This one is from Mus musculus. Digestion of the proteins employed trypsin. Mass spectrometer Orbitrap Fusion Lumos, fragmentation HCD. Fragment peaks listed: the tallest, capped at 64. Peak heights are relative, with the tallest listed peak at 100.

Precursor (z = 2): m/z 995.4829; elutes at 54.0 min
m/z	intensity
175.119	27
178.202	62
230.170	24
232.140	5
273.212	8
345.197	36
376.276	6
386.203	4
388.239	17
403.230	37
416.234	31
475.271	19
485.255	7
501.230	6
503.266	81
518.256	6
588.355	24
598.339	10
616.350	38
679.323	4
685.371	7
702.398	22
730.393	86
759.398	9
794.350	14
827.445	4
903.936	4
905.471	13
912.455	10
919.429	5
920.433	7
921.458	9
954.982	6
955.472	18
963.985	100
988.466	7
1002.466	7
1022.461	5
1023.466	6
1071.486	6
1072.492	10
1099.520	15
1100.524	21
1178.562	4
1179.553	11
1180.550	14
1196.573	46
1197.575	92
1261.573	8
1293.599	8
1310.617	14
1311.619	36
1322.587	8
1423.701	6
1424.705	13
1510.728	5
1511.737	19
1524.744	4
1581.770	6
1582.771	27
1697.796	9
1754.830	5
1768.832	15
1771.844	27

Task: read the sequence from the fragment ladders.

Since the precursor at m/z 995.4829 has charge 2+, its neutral mass is 1988.951 Da.

y ladder from the C-terminus, baseline water + proton = 19.018:
y1 175.119: +156.101 = R
y3 403.230: +228.111 = a mass that would fit D + L/I, or E + V, or M + P
y4 518.256: +115.026 = D
y6 759.398: +241.142 = a mass that would fit L/I + Q
y7 919.429: +160.031 = C(+57.02)
Step from the last y ion to MH+: 1070.53 = a gap of unknown composition

Beginning at a proton (1.007), read the b ions from the N-terminus:
b1 345.197: +344.190 = D with the terminal +229.16
b2 416.234: +71.037 = A
b3 503.266: +87.032 = S
b4 616.350: +113.084 = L/I
b5 730.393: +114.043 = N
b6 827.445: +97.052 = P

Across the two ladders, b 827.445 to the complement of y 919.429: 244.09 = a mass that would fit M(+15.99) + P

What the steps support is (+229.16)-DASLNP{244.09}C(+57.02){241.142}D{228.111}R; they leave the rest open. Any L could be I.

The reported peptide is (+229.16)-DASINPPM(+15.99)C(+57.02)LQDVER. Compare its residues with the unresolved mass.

244.09 Da is PM(+15.99), whose residues add up to 244.088.
241.142 Da is LQ, whose residues add up to 241.143.
228.111 Da is VE, whose residues add up to 228.111.
Its calculated mass is 1988.950 Da, and the precursor gives 1988.951.

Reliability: high
Ion assignments: 175.119 y1, 230.170 tag ion, 345.197 b1, 386.203 y3-NH3, 388.239 a2, 403.230 y3, 416.234 b2, 475.271 a3, 485.255 b3-H2O, 501.230 y4-NH3, 503.266 b3, 518.256 y4, 588.355 a4, 598.339 b4-H2O, 616.350 b4, 702.398 a5, 730.393 b5, 759.398 y6, 827.445 b6, 919.429 y7, 1002.466 y8-CH4SO, 1099.520 y9-CH4SO, 1196.573 y10-CH4SO, 1310.617 y11-CH4SO, 1423.701 y12-CH4SO, 1510.728 y13-CH4SO, 1581.770 y14-CH4SO